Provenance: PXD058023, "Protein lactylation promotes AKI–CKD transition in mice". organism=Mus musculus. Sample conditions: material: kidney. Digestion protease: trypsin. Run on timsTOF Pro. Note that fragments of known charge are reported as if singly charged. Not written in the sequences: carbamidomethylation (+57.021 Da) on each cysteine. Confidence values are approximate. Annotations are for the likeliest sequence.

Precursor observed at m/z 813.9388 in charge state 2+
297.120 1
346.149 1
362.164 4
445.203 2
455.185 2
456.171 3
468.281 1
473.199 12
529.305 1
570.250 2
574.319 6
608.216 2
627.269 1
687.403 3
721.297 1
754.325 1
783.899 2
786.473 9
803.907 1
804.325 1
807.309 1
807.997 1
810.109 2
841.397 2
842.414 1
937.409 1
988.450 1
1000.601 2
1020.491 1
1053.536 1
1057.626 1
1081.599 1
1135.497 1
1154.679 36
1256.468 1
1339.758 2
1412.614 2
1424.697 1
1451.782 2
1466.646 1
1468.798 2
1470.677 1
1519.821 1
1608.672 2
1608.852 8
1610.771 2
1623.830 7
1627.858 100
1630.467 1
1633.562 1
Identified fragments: 445.203 a5, 455.185 b5-H2O, 456.171 b5-NH3, 468.281 internal PGK(hib)V, 473.199 b5, 570.250 b6, 574.319 y5, 627.269 b7, 687.403 y6, 786.473 y7, 841.397 b8, 1000.601 y8, 1057.626 y9, 1154.679 y10, 1339.758 y12, 1451.782 y13-NH3, 1468.798 y13
Peptide candidates:
#1 ASEGQPGK(hib)VIEVQAK	highly likely
Modifications: hydroxyisobutyrylation on K8
Theoretical neutral mass: 1625.8624 Da
Bond coverage: 8 of 14
Measured neutral mass: 1625.863 Da
Peptide ends: one end was not made by the enzyme